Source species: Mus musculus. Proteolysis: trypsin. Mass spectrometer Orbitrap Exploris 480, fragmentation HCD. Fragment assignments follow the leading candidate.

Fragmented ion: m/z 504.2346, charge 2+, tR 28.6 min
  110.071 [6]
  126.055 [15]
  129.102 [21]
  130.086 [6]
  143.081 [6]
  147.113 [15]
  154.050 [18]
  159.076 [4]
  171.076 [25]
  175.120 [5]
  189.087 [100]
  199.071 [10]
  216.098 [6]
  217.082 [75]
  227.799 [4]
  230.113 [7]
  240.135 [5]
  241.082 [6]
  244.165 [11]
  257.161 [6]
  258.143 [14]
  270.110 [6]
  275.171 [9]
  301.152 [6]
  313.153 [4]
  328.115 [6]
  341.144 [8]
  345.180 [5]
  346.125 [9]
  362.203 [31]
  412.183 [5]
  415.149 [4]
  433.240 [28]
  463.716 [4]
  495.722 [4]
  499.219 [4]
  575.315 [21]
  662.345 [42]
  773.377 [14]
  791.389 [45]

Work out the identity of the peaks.
a2+ at 189.09, b2+ at 217.08, y8+ at 791.39, y7+ at 662.35, y3+ at 362.20, y4+ at 433.24, y6+ at 575.32, y1-H2O+ at 129.10, y1+ at 147.11, y8-H2O+ at 773.38, y2-NH3+ at 258.14, b2-H2O+ at 199.07, b3+ at 346.13, y2+ at 275.17, int(SAA) at 230.11, int(SQ) at 216.10, b3-H2O+ at 328.12, int(AA) at 143.08, int(SAAA) at 301.15, y1-NH3+ at 130.09, y2-H2O+ at 257.16, y3-NH3+ at 345.18, precursor-NH3++ at 495.72, int(SA) at 159.08, b4-H2O+ at 415.15

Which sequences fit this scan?
SEESAAASQK, high, 99%

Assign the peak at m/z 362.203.
m/z 362.203 represents y3+, namely the last 3 residues (SQK), charge 1+.

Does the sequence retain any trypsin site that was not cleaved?
No site was missed.